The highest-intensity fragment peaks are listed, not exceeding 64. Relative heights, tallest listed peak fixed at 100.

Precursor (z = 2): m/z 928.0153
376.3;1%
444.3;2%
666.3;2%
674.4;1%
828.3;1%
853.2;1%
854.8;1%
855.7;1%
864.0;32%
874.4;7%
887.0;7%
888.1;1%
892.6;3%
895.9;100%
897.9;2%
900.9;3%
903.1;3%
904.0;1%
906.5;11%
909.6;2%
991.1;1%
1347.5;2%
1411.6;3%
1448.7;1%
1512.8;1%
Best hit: (tmt)-LTPQM(ox)FQQLM(ox)K(tmt)
Probability correct: 0.90
Calculated mass: 1854.0149 Da
Species: Homo sapiens
Precursor neutral mass: 1854.016 Da
Marked peaks: y1 (376.3) | y5 (892.6) | y9 (1411.6) | b2 (444.3) | y5-H2O (874.4)

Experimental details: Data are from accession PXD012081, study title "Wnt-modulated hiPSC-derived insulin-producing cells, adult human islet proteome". Organism(s): Homo sapiens. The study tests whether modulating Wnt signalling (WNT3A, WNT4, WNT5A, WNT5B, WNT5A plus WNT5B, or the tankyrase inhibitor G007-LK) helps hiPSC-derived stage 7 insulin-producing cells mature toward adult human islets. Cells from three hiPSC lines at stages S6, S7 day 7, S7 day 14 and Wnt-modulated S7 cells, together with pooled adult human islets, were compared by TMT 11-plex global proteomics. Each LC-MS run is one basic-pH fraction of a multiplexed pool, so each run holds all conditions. Conditions of this sample: run type: fraction series; material: hiPSC-derived pancreatic endocrine cells and adult pancreatic islets (mixed in TMT pool); extract: basic pH reversed-phase peptide fraction. Protease: trypsin. Fragment spectra were generated by CID and measured on Orbitrap Fusion. MS2 resolution: low (0.5 m/z tolerance).